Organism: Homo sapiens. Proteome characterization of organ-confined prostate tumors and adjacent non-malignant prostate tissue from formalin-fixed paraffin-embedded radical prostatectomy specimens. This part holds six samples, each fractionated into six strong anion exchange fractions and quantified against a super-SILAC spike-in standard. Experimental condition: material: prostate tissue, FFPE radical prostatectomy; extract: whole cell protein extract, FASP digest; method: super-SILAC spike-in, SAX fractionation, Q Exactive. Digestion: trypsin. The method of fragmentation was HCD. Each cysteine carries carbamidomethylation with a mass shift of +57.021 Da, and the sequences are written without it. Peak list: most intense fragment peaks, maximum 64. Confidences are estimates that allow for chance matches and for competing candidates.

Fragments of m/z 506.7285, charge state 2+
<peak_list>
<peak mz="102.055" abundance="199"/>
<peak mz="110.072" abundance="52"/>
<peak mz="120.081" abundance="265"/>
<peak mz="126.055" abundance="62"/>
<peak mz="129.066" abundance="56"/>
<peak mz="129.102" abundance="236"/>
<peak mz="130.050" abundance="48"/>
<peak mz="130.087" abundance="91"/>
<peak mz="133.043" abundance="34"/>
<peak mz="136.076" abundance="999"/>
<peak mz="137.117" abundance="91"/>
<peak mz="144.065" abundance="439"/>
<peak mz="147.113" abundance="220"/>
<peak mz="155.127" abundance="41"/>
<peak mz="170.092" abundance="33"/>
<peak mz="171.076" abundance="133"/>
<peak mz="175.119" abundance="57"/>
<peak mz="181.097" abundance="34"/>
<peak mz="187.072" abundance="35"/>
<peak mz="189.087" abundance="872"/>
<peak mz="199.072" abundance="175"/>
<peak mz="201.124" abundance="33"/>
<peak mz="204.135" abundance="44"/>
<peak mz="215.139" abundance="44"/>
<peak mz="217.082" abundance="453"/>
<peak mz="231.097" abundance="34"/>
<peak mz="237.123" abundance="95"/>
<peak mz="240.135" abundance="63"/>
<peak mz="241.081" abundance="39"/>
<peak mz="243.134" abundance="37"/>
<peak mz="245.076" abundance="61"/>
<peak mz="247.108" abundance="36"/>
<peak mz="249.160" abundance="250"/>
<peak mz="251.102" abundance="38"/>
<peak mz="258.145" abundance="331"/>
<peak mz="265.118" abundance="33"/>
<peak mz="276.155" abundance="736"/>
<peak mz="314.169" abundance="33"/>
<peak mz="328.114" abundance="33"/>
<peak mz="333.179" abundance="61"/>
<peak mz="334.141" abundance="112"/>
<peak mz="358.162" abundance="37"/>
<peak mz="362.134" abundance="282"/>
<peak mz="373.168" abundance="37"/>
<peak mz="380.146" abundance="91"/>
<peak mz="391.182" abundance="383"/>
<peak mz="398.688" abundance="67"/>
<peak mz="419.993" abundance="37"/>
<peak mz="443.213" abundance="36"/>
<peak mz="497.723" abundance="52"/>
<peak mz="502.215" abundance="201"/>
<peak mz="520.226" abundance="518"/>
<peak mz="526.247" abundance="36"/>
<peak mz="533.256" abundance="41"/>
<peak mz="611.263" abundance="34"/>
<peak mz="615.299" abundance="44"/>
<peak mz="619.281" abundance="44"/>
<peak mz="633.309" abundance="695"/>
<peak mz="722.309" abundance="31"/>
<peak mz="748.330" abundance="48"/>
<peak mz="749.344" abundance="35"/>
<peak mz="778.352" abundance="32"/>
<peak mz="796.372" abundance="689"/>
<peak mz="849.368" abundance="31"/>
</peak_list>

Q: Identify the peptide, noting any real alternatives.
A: {"DTYIEN[Deamidated]EK": "99%"}

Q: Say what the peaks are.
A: 102.055: immonium E, 129.102: y1-H2O, 130.087: y1-NH3, 136.076: immonium Y, 147.113: y1, 189.087: a2, 199.072: b2-H2O, 215.139: int(IE-CO), 217.082: b2, 237.123: int(TY-CO), 243.134: int(IE), 245.076: int(EN[Deamidated]), 247.108: int(TY-H2O), 258.145: y2-H2O, 265.118: int(TY), 276.155: y2, 358.162: int(IEN[Deamidated]), 362.134: b3-H2O, 373.168: y3-H2O, 380.146: b3, 391.182: y3, 398.688: y6^2, 497.723: parent-H2O^2, 502.215: y4-H2O, 520.226: y4, 615.299: y5-H2O, 633.309: y5, 796.372: y6

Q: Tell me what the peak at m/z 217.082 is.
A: The peak at m/z 217.082 comes from b2, that is, the first 2 residues (DT), charge 1+.

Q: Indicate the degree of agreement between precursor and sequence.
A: The expected m/z is 506.7271, making the error +2.7 ppm.

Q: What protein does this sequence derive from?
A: Dolichyl-diphosphooligosaccharide--protein glycosyltransferase subunit 1 (RPN1, P04843), residues 580 to 587.